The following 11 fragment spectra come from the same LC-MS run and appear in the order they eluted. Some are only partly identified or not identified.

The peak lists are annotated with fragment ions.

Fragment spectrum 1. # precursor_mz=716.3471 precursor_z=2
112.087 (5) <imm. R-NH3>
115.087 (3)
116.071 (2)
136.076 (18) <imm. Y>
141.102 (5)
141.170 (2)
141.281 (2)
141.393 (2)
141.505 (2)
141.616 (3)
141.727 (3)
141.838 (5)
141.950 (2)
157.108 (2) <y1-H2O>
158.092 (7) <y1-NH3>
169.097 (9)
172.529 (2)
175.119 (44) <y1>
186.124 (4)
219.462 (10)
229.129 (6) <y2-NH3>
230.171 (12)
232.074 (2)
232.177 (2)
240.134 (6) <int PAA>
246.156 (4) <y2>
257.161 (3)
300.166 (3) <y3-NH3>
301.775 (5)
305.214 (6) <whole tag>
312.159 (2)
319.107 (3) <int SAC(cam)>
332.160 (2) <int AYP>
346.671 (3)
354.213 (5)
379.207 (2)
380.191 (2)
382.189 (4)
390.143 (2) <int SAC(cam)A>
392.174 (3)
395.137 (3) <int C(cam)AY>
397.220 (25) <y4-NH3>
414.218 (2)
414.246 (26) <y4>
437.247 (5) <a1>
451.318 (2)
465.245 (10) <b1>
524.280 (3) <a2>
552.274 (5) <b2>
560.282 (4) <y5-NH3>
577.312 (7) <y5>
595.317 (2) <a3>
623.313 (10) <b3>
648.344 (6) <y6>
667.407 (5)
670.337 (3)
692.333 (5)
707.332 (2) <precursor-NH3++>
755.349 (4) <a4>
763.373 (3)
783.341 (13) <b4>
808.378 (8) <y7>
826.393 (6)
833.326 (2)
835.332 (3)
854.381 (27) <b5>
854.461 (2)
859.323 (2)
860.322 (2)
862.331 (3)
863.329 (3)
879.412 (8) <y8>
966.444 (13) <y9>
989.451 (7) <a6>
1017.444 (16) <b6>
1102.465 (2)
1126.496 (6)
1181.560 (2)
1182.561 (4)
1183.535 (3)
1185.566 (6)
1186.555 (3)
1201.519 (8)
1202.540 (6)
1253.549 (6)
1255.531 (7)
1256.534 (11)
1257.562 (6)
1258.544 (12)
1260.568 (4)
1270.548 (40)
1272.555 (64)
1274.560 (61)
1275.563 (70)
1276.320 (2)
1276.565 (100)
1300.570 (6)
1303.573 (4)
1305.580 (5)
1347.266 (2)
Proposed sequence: (tmtpro)-C(cam)SAC(cam)AYPAAR selected as M+1
Probability: 0.99
Alternatives: nothing close
Modifications: a TMTpro tag on the N-terminus, carbamidomethylation on C1 and carbamidomethylation on C4
Molecular formula: C53[13C]7H96N16[15N]2O18S2
Residues the ladder does not order: P7-A8

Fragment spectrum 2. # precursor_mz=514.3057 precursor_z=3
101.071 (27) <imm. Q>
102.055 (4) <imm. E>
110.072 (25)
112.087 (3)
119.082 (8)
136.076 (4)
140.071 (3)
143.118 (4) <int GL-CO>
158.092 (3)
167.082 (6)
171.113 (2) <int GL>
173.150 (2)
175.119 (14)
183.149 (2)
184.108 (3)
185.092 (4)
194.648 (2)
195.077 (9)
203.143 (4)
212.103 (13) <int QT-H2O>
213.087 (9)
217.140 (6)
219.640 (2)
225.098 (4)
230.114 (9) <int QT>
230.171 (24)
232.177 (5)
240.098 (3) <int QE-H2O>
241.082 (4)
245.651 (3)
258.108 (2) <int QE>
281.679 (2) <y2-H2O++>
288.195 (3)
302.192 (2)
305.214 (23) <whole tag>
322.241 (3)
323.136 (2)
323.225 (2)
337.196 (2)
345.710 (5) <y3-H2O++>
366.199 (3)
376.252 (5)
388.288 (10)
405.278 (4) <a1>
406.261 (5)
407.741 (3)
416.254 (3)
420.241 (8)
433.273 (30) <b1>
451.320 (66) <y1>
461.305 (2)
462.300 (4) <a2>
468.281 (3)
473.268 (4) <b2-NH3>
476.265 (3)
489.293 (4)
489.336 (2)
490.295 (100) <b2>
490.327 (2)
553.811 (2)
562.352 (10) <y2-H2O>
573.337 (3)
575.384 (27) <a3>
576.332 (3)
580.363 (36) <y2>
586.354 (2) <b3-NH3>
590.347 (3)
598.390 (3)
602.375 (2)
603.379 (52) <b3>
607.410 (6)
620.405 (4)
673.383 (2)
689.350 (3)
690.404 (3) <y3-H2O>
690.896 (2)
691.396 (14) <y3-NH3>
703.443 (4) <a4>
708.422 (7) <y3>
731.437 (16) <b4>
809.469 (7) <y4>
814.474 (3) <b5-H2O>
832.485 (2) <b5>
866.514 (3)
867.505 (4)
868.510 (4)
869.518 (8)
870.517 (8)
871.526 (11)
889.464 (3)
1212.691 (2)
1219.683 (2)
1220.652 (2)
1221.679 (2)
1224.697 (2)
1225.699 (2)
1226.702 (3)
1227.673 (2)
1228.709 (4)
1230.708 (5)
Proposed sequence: (tmtpro)-QGLQTQEK(tmtpro) selected as M+1
Probability: 0.99
Alternatives: nothing close
Modifications: a TMTpro tag on the N-terminus and a TMTpro tag on K8
Molecular formula: C54[13C]14H116N14[15N]4O21
Residues the ladder does not order: none

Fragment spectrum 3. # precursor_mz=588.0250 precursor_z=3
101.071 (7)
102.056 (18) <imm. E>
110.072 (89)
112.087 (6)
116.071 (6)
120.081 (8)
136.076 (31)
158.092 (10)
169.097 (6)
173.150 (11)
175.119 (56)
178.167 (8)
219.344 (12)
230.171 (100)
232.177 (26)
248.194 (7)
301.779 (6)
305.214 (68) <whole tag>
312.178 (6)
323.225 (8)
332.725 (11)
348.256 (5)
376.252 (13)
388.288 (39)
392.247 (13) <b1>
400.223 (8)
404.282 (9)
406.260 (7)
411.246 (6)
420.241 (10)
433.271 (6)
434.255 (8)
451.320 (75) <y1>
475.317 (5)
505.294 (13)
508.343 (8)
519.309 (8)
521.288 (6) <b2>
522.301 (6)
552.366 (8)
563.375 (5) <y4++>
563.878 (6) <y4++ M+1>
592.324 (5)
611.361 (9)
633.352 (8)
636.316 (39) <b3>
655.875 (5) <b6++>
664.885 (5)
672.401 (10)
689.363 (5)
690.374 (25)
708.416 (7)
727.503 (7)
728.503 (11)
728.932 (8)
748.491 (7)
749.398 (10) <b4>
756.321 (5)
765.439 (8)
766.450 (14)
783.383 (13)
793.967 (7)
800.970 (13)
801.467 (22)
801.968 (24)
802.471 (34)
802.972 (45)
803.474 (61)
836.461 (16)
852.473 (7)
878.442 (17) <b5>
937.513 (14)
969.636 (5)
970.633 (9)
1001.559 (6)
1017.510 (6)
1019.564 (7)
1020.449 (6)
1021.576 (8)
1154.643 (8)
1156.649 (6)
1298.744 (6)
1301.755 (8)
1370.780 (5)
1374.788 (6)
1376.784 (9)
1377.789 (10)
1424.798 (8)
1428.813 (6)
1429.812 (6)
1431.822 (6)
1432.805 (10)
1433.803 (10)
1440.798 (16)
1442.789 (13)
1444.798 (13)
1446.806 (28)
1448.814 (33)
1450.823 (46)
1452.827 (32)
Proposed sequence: (tmtpro)-SEDLEK(tmtpro)K(tmtpro) selected as M+1
Probability: 0.80
Alternatives: nothing close

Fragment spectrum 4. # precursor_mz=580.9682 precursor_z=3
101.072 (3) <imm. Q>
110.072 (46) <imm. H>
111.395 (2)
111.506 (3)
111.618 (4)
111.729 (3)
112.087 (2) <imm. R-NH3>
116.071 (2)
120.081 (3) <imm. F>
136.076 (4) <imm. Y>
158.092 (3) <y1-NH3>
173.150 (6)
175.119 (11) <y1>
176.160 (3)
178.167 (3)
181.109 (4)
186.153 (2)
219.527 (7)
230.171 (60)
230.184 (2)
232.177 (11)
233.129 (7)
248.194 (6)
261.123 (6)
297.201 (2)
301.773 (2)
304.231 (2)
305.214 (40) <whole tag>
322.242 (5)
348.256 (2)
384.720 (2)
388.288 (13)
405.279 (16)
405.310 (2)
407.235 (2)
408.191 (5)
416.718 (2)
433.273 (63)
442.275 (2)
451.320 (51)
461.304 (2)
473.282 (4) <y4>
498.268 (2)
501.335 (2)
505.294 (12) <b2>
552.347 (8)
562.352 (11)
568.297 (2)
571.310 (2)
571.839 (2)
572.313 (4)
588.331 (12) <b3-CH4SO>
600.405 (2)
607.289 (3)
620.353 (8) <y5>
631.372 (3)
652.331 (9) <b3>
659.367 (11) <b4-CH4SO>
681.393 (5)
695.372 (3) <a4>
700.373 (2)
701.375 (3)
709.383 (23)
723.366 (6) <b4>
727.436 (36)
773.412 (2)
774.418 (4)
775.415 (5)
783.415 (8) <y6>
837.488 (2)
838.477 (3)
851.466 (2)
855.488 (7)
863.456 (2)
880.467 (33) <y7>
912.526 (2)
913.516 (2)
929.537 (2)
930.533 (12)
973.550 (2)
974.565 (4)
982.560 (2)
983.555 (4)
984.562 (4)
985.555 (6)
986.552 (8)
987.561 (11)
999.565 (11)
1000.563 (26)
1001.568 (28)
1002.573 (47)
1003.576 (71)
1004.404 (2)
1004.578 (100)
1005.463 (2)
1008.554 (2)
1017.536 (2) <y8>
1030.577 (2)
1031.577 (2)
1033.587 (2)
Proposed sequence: (tmtpro)-EAM(ox)AHPYFAQVR selected as M+1
Probability: 0.80
Alternatives: nothing close

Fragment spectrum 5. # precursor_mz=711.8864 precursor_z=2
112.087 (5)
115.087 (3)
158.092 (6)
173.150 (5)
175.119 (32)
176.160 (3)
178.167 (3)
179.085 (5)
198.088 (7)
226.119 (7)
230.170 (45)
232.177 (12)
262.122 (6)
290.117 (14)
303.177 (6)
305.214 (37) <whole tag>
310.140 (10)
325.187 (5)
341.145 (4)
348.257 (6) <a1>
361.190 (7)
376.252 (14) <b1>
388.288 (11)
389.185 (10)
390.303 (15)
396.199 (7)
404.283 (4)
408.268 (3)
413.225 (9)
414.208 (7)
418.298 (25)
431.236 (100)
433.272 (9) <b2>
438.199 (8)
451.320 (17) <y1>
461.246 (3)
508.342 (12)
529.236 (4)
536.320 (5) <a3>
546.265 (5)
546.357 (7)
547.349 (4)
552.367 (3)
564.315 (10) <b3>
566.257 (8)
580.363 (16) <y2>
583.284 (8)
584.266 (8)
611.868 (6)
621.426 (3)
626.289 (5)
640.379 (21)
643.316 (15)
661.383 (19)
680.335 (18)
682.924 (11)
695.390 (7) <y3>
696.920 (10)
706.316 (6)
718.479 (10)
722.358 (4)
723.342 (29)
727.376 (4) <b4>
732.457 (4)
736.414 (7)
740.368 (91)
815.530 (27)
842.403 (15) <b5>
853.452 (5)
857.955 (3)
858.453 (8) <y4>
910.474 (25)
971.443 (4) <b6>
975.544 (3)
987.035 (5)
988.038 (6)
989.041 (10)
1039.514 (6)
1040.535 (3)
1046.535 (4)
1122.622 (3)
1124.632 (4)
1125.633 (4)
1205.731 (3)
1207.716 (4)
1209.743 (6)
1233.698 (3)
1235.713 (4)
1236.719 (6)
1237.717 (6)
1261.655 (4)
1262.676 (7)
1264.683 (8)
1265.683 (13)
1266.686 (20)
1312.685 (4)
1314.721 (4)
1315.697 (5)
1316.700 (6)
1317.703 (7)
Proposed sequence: (tmtpro)-AGMYDEK(tmtpro) selected as M+1
Probability: 0.80
Alternatives: nothing close

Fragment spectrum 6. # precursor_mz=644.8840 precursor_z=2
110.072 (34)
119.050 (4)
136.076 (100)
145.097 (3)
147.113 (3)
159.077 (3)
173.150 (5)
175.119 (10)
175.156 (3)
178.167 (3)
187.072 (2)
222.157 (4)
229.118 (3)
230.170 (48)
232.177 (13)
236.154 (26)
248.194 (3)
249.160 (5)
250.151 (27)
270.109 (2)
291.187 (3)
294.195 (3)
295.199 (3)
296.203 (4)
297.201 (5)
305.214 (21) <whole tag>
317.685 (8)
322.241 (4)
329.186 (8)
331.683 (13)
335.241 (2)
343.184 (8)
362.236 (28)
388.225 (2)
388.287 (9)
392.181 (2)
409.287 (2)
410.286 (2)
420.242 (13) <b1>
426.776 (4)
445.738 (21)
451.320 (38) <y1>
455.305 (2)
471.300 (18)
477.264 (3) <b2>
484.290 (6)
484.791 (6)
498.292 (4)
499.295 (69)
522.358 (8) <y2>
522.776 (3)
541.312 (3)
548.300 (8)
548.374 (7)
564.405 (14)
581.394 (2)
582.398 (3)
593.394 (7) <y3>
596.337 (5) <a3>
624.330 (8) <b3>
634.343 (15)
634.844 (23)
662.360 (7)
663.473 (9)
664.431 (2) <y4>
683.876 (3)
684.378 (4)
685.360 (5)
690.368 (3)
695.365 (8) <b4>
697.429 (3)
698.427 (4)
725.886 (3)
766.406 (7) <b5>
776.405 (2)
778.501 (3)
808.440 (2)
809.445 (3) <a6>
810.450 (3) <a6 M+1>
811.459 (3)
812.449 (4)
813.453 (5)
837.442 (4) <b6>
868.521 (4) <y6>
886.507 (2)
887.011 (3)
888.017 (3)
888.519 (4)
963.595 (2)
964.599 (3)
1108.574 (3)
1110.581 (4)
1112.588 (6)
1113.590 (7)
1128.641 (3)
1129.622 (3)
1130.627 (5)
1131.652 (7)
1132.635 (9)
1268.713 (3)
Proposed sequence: (tmtpro)-DGFAAAK(tmtpro) selected as M+1
Probability: 0.75
Alternatives: nothing close

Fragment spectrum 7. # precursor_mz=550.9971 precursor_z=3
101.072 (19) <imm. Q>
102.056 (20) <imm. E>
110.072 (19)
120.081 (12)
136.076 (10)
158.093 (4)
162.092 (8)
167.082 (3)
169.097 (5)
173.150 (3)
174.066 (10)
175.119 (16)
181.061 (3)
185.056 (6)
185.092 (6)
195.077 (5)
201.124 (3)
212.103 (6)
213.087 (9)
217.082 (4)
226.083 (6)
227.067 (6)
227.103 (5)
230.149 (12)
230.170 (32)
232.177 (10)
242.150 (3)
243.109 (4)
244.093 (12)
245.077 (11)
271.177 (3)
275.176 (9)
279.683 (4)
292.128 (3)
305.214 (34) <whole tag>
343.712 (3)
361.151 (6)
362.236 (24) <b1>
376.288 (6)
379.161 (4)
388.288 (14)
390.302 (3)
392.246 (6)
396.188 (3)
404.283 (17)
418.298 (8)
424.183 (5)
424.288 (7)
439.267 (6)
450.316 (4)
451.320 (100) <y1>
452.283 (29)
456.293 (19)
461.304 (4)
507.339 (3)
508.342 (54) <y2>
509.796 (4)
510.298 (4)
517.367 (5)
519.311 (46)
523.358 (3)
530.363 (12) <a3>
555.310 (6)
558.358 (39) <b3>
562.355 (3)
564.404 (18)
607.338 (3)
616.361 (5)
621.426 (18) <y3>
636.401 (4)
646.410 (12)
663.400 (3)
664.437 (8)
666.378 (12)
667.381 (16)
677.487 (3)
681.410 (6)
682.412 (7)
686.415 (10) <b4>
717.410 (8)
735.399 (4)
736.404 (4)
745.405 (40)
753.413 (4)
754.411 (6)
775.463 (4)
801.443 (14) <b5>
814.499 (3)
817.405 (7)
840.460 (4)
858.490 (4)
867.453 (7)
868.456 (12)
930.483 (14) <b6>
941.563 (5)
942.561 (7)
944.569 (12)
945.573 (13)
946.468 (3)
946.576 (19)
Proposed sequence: (tmtpro)-GPVQDEVIGK(tmtpro) selected as M+1
Probability: 0.99
Alternatives: nothing close
Modifications: a TMTpro tag on the N-terminus and a TMTpro tag on K10
Molecular formula: C61[13C]14H126N14[15N]4O22
Residues the ladder does not order: P2-V3

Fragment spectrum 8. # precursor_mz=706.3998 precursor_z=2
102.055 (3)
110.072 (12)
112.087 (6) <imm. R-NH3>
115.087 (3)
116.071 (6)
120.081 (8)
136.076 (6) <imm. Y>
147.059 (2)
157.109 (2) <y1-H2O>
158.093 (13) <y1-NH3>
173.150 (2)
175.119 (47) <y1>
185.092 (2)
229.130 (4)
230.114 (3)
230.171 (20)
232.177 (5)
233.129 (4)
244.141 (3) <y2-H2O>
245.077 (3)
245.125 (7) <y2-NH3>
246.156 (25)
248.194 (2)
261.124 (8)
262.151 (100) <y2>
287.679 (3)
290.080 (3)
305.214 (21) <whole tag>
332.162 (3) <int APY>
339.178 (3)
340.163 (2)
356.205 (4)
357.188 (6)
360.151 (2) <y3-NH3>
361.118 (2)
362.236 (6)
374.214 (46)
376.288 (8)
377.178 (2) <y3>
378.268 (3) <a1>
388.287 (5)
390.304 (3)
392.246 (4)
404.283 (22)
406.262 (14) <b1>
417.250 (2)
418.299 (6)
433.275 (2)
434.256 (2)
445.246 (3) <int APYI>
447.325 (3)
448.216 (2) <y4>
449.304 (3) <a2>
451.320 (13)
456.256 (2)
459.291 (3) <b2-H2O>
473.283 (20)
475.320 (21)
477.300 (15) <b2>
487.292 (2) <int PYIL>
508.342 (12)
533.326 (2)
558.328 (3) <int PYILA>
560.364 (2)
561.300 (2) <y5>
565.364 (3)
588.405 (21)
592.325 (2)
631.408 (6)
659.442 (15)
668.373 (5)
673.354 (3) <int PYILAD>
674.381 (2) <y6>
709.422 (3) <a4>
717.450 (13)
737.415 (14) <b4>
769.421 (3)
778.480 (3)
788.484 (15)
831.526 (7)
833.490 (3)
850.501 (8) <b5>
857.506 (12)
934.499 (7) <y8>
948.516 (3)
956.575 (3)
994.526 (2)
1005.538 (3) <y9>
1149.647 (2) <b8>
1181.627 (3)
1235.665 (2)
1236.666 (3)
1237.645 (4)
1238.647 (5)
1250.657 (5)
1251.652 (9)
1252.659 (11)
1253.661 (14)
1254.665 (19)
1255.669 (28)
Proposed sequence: (tmtpro)-TAPYILADSR selected as M+1
Probability: 0.99
Alternatives: nothing close
Modifications: a TMTpro tag on the N-terminus
Molecular formula: C57[13C]7H104N14[15N]2O19
Residues the ladder does not order: P3-Y4

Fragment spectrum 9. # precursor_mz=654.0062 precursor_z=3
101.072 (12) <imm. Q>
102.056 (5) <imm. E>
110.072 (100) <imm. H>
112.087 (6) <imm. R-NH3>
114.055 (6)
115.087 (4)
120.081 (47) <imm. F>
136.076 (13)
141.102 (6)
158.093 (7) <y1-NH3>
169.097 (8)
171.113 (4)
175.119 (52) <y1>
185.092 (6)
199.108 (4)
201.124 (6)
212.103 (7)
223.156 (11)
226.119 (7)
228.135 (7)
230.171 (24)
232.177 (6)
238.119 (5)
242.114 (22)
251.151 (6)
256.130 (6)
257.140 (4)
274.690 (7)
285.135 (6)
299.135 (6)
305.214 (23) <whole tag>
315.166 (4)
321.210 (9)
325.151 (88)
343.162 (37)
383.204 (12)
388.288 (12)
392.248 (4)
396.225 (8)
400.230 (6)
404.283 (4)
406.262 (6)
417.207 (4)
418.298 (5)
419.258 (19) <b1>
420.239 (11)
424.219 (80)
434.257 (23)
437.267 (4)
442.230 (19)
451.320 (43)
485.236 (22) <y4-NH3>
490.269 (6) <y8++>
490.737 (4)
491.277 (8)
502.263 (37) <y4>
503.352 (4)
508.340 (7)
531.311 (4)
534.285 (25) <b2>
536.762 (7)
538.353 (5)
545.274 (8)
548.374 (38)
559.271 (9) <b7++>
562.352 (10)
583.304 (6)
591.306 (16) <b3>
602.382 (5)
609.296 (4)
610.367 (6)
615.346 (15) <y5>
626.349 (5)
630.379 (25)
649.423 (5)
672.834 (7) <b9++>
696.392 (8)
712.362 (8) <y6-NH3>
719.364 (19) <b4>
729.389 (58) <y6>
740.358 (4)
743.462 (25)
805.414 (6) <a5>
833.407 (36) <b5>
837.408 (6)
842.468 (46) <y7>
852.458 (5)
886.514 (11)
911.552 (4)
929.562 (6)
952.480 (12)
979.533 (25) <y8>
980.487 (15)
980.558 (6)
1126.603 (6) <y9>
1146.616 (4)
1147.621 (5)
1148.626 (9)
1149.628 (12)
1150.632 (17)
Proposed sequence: (tmtpro)-NN(deam)GQNFHINLPTER selected as M+1
Probability: 0.85
Alternatives: nothing close
Modifications: a TMTpro tag on the N-terminus and deamidation on N2
Molecular formula: C78[13C]7H132N24[15N]2O27
Residues the ladder does not order: P11-E13

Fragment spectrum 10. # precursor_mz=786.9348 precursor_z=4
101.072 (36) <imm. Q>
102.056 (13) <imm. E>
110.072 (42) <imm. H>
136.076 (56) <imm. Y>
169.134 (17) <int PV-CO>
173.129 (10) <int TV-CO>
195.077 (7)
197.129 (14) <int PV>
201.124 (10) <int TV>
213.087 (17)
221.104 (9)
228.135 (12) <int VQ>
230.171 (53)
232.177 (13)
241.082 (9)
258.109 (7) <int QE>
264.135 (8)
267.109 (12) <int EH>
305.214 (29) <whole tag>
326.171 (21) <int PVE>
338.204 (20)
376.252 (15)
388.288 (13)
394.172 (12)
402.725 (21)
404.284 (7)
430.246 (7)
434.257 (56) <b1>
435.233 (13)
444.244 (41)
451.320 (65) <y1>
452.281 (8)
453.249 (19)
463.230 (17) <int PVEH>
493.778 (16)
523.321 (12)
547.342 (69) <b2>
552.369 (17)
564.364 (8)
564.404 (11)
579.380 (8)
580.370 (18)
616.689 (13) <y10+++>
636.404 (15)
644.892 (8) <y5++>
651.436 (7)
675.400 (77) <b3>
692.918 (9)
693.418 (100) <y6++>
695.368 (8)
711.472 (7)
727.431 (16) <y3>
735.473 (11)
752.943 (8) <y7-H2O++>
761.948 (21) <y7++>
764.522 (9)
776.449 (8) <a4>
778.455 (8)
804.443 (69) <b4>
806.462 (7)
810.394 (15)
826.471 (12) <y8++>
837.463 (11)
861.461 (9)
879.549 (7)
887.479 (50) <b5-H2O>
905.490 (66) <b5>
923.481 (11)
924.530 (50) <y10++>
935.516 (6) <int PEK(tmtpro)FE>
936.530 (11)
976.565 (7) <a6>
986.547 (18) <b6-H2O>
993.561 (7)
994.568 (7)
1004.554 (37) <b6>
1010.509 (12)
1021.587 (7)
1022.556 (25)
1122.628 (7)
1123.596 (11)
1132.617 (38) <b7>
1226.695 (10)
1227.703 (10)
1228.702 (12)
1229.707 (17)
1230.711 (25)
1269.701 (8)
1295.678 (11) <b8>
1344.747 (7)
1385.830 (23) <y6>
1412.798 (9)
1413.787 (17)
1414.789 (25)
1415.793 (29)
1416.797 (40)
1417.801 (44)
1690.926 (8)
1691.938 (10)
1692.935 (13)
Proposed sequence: (tmtpro)-ELQETVQYPVEHPEK(tmtpro)FEK(tmtpro) selected as M+2
Probability: 0.99
Alternatives: nothing close
Modifications: a TMTpro tag on the N-terminus, a TMTpro tag on K15 and a TMTpro tag on K18
Molecular formula: C125[13C]21H227N27[15N]6O42
Residues the ladder does not order: P9-V10, E14-K15, F16-E17

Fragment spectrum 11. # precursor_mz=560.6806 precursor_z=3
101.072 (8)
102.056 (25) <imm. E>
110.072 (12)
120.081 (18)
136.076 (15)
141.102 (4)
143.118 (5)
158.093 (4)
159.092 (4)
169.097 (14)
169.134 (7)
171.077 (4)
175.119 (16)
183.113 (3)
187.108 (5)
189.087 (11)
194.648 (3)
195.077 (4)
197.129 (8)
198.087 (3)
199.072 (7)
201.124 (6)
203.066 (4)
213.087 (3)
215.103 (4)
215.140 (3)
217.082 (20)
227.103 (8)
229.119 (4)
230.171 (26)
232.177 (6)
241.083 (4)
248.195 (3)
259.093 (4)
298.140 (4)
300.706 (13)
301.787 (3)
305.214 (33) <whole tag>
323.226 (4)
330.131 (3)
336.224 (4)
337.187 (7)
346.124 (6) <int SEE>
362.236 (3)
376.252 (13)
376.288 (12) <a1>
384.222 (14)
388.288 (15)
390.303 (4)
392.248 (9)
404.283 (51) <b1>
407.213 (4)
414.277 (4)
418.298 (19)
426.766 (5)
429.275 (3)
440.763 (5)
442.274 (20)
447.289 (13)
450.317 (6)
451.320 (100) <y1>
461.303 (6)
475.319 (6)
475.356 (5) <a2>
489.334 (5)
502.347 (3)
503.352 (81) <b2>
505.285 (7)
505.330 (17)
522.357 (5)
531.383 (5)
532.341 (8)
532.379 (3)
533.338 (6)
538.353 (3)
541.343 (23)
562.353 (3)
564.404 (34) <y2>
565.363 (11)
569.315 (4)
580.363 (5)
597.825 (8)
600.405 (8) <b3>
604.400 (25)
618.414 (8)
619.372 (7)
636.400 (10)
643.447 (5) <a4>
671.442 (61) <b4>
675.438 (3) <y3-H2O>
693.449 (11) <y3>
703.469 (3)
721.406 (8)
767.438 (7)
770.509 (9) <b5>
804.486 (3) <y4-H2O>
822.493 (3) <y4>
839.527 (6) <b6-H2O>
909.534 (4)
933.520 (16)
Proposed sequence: (tmtpro)-VVPAVSEELK(tmtpro) selected as M+1
Probability: 0.99
Alternatives: nothing close
Modifications: a TMTpro tag on the N-terminus and a TMTpro tag on K10
Molecular formula: C64[13C]14H133N13[15N]4O22
Residues the ladder does not order: none

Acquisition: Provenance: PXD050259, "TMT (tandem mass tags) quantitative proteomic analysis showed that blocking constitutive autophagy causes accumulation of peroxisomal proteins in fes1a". Organism of origin: Arabidopsis thaliana. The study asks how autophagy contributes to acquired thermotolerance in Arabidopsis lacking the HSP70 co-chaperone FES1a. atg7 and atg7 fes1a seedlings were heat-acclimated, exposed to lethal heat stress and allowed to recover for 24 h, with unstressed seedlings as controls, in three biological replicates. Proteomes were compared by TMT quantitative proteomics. Digest: trypsin. Fragment spectra were generated by HCD and measured on Q Exactive HF.